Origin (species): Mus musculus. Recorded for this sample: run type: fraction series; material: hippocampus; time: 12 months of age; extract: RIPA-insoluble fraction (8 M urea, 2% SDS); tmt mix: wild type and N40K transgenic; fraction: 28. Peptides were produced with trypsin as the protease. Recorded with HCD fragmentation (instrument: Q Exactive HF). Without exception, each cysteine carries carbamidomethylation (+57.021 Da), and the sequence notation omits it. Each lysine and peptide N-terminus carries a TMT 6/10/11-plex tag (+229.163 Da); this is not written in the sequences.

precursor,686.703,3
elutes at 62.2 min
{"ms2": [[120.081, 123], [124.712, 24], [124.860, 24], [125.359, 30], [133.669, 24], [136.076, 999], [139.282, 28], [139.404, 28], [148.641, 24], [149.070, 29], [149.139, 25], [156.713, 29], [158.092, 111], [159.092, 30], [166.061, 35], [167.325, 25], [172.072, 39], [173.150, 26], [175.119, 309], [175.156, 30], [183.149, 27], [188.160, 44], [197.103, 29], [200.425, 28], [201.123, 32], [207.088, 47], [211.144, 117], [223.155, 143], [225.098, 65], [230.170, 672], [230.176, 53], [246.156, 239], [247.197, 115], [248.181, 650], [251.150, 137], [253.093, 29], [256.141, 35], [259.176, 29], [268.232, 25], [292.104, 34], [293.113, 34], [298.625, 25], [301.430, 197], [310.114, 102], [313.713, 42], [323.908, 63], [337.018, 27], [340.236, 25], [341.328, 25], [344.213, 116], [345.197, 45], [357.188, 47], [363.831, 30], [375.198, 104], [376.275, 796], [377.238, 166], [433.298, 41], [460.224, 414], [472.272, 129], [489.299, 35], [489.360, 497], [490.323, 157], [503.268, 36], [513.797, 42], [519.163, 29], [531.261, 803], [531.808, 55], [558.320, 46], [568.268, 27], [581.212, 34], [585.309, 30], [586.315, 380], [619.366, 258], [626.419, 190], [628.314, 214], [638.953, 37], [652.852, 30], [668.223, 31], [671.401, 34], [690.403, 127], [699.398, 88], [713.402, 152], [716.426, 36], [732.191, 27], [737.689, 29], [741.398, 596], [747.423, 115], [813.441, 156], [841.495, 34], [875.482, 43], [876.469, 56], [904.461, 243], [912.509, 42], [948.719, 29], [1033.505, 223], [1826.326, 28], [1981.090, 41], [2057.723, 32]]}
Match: N[Deamidated]DAPLYEINGDHLK
Match probability: 98%
Other candidates: none
PTMs: deamidation on N1
Chemical formula: C86[13C]8H146N20[15N]2O29
Calculated mass: 2057.0835 Da
Explained intensity: 56%
From protein: Glypican-4 (Gpc4, P51655)
Position in protein: 45-58
Measured neutral mass: 2057.087 Da
Order taken from the database: N9-D11
Assigned peaks: 376.275 [y1 +K] | 489.360 [y2 +L] | 626.419 [y3 +H] | 313.713 [y3²⁺] | 912.509 [y6 +NGD] | 345.197 [b1 +N[Deamidated]] | 460.224 [b2 +D] | 531.261 [b3 +A] | 628.314 [b4 +P] | 741.398 [b5 +L] | 904.461 [b6 +Y] | 1033.505 [b7 +E] | 503.268 [a3] | 713.402 [a5] | 876.469 [a6] | 172.072 [int. NG] | 183.149 [int. PL-CO] | 211.144 [int. PL] | 223.155 [int. HL-CO] | 225.098 [int. DH-CO] | 251.150 [int. HL] | 253.093 [int. DH] | 293.113 [int. YE] | 310.114 [int. GDH] | 136.076 [immonium Y] | 230.170 [cleaved tag]